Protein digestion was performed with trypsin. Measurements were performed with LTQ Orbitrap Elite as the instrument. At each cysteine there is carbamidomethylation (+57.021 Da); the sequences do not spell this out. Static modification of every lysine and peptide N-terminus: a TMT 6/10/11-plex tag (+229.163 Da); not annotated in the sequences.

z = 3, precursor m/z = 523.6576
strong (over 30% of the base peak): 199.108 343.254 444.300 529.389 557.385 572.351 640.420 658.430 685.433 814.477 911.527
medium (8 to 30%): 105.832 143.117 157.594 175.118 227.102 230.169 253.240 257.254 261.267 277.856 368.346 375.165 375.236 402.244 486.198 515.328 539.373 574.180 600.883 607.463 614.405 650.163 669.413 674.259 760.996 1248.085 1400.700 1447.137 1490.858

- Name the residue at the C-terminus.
  R, that is, arginine.

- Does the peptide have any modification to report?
  None.

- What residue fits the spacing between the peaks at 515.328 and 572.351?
  The gap comes to 57.023. The residue that fits is glycine (G), residue mass 57.021.

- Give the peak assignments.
  y1 +R (175.118) | y3 +NL (402.244) | y4 +L (515.328) | y5 +G (572.351) | y6 +I (685.433) | y7 +E (814.477) | y8 +P (911.527) | b1 +I (343.254) | b2 +T (444.300) | b3 +L (557.385) | b4 +T (658.430) | b3-18 (539.373) | b4-18 (640.420) | a3 (529.389) | int TP (199.108) | int PE (227.102) | tag ion (230.169)

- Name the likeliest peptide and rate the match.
  ITLTPEIGLNLR
Confidence in the match: 99%
Competing matches: n/a